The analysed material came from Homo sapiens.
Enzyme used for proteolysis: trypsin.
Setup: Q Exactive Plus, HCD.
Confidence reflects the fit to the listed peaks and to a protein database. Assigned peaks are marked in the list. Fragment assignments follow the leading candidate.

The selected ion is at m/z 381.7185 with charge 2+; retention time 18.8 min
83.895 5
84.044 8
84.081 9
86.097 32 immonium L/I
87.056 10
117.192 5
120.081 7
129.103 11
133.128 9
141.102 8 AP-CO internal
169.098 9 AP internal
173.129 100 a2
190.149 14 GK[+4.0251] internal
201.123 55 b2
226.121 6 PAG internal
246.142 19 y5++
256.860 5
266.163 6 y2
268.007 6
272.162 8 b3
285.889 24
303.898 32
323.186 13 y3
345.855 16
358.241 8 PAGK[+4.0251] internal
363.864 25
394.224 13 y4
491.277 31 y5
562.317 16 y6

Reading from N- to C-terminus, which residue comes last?
Aspartate, i.e. D.

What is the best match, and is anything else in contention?
SLAPAGK[+4.0251]D, near certain

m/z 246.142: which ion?
The peak at m/z 246.142 is assigned to y5++, which represents the last 5 residues (PAGKD), charge 2+.

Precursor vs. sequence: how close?
The computed m/z is 381.7183; the error is therefore +0.4 ppm.

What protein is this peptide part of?
Pyrroline-5-carboxylate reductase 1, mitochondrial (PYCR1, P32322), residues 312 to 319.